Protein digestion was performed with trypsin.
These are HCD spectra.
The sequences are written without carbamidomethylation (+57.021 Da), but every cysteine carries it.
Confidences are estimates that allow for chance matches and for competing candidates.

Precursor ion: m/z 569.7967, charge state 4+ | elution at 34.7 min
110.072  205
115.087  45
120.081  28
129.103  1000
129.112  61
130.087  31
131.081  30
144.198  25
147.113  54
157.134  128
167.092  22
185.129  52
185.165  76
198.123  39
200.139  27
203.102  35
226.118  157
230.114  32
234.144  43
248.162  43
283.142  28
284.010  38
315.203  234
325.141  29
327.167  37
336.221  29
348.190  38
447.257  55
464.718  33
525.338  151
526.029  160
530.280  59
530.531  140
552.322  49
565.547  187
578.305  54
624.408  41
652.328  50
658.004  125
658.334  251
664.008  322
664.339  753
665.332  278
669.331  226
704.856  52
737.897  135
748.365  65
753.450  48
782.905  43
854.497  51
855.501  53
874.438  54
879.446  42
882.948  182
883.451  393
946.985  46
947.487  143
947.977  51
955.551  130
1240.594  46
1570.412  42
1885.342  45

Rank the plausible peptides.
#1 SAKPQTTVFRGMIGHSMVNSK [99%]

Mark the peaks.
147.11 = y1, 234.14 = y2, 348.19 = y3, 447.26 = y4, 578.31 = y5, 665.33 = y6, 882.95 = y16^2, 946.99 = y17^2, 664.01 = y18^3, 530.28 = y19^4, 737.90 = b14^2, 129.10 = y1-18, 130.09 = y1-17, 874.44 = y16-17^2, 131.08 = a2, 565.55 = precursor-17^4, 327.17 = internal-PQT, 110.07 = immonium H, 120.08 = immonium F, 530.53 = y19^4 iso1, 664.34 = y18^3 iso1